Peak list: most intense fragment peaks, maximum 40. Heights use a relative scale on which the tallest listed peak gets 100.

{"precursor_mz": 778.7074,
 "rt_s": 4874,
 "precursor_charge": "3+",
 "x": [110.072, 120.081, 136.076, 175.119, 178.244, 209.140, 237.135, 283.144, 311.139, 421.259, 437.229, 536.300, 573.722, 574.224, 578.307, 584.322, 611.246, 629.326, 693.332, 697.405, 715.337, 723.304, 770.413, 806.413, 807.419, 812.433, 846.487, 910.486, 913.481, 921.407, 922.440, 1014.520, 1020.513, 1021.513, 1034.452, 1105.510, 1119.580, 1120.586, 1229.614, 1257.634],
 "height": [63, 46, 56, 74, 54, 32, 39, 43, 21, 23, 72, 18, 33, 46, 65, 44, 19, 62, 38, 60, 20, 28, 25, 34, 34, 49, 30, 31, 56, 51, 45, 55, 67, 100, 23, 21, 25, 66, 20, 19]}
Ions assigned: 175.119 y1 +R, 421.259 y3 +FV, 584.322 y4 +Y, 697.405 y5 +I, 812.433 y6 +D, 913.481 y7 +T, 1014.520 y8 +T, 1229.614 y11 +SGA, 311.139 b2 +FY, 1034.452 b9, 1105.510 b10 +A, 283.144 a2, 110.072 immonium H, 120.081 immonium F, 136.076 immonium Y
Possible identities:
  FYSAEHGEIASGATTDIYFVR, 99%
Modified residues: none
Calculated mass: 2333.0964 Da
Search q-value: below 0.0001

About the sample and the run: The biological material was derived from Moorella thermoacetica ATCC 39073. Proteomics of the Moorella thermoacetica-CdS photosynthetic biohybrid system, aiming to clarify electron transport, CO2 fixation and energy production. Recorded for this sample: strain: ATCC 39073. Digestion was done with trypsin. Spectra from Orbitrap Fusion Lumos, fragmentation method HCD.